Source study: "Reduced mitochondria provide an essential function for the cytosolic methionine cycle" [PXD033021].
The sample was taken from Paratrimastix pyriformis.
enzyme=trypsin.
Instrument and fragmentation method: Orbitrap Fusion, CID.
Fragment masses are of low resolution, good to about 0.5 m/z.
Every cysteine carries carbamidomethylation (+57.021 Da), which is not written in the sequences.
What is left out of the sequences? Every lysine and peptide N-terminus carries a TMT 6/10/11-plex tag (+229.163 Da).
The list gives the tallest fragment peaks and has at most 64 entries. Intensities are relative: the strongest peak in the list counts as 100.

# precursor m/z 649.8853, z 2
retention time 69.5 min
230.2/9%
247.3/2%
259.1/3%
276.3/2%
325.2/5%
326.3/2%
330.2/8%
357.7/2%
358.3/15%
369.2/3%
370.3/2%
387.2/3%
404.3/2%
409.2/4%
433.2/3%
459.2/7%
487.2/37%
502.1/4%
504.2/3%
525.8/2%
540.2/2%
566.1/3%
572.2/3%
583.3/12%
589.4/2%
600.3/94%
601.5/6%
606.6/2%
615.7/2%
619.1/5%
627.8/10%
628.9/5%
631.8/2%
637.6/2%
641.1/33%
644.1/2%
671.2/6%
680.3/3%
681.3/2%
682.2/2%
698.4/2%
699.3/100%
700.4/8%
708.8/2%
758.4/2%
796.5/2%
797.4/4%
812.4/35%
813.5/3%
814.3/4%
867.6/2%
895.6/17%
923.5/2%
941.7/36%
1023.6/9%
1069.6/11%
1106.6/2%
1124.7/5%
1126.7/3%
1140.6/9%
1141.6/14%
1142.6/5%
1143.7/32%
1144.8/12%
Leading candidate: QELVPVQTR
Assignment confidence: 99%
Modifications: only the fixed ones
Formula: C54[13C]4H100N15[15N]O17
Calculated mass: 1297.7557 Da
Intensity explained: 68%
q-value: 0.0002
Protein: Actin-binding protein F (PAPYR_115, A0ABQ8UXR4)
Protein positions: 1960-1968
Order not shown by the fragments: V4-P5
Peaks accounted for: 259.1 y(2)-NH3 | 330.2 a(1) | 358.3 b(1) | 387.2 y(3)-NH3 | 404.3 y(3) | 459.2 a(2) | 487.2 b(2) | 583.3 b(3)-NH3 or y(5)-NH3 | 600.3 y(5) or b(3) | 641.1 precursor-H2O++ | 699.3 y(6) | 700.4 y(6) 13C | 796.5 b(5) | 812.4 y(7) | 813.5 y(7) 13C | 895.6 b(6) | 923.5 y(8)-H2O | 941.7 y(8) | 1023.6 b(7) | 1124.7 b(8)